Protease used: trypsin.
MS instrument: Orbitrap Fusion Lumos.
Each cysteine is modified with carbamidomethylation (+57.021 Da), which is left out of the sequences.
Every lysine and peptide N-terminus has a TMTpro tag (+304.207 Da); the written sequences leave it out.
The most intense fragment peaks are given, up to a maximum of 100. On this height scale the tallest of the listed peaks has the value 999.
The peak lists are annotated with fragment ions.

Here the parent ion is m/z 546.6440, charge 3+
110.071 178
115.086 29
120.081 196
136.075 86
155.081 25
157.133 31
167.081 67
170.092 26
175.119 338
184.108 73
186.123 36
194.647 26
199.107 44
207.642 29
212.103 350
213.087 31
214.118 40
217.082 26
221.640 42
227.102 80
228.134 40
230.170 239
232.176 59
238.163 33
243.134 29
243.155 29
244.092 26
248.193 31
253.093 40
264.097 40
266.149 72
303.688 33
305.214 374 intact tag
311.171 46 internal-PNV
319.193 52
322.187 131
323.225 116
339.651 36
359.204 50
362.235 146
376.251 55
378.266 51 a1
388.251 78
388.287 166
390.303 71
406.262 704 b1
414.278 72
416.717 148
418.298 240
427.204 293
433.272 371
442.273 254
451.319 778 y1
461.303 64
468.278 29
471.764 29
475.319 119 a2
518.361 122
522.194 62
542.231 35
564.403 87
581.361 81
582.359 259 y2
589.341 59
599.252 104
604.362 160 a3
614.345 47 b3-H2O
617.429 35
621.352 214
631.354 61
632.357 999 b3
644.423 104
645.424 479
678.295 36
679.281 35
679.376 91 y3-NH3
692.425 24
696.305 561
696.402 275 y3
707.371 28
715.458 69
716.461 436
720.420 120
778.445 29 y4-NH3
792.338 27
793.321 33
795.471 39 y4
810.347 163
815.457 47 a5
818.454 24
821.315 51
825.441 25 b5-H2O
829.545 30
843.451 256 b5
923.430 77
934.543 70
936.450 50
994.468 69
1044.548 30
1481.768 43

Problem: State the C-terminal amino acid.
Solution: Lysine [K].

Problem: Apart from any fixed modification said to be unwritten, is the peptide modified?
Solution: No, nothing to report.

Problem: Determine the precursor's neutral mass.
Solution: 1636.910 Da, where the mass equals 3 times (m/z − 1.00728).

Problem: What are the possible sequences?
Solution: TPEPNVNMK (confidence 99%)
Likely also present: GALVAINPGDHDR [z=3] - y1 175.119, y3 427.204, b2 433.272, y4 542.231, y5 599.252, b4 645.424, y6 696.305, b5 716.461, y7 810.347, b6 829.545, y8 923.430, y9 994.468